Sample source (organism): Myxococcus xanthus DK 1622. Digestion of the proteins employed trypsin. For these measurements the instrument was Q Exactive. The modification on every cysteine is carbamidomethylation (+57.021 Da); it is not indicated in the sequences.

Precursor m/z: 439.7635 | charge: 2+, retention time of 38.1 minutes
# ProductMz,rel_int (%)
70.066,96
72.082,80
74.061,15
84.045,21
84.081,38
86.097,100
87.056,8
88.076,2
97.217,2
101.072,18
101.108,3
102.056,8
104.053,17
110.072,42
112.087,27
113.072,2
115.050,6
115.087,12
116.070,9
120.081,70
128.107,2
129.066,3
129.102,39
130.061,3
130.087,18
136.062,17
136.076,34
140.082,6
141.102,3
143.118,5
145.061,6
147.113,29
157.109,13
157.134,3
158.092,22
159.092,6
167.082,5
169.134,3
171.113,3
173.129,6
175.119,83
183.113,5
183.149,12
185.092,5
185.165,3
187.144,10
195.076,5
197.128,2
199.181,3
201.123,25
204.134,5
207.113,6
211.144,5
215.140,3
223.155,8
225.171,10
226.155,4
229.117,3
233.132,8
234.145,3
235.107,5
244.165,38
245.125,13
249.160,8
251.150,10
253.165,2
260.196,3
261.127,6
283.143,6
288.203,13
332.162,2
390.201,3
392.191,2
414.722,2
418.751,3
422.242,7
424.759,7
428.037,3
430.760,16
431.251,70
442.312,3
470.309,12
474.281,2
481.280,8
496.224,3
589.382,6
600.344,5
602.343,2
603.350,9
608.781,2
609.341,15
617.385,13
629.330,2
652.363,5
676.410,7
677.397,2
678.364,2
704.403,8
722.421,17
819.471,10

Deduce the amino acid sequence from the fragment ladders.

Neutral precursor mass: 877.512 Da, from m/z 439.7635 at charge 2+.

The y ladder begins at 19.018 (water plus a proton) and is read from the C-terminus:
y1 175.119: +156.101 = R
y(n) 609.341: +434.222 = an unresolved gap
y(n) 722.421: +113.080 = L/I
Beyond the last y ion, up to the whole peptide (MH+): 156.10 = R

The b ladder begins at 1.007 (a proton) and is read from the N-terminus:
b(n) 470.309: +469.302 = an unresolved gap
b(n) 617.385: +147.076 = F
b(n) 704.403: +87.018 = S
From: last b ion; to: whole peptide (MH+ - H2O); difference: 156.11 = R

Across the two ladders, b 470.309 to the complement of y 609.341: 200.12 = a gap that fits L/I + S, or T + V (order open)

What the steps support is RL<200.12>FSR; they leave the rest open. Any L could be I.

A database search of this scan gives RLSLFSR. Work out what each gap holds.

200.12: SL, 200.116 by calculation
Peptide mass: 877.513 Da (calculated).

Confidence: 0.99
Ions assigned:
y(1): 175.119
y(5): 609.341
y(6): 722.421
b(4): 470.309
b(5): 617.385
b(6): 704.403
y(1)-H2O: 157.109
y(1)-NH3: 158.092
y(2)-NH3: 245.125
y(3)-NH3: 392.191
b(2)-NH3: 253.165
b(5)-NH3: 600.344
a(4): 442.312
a(5): 589.382
prec-H2O 2+: 430.760
prec-NH3 2+: 431.251
Imm-L/I: 86.097
Imm-R-NH3: 112.087
Imm-F: 120.081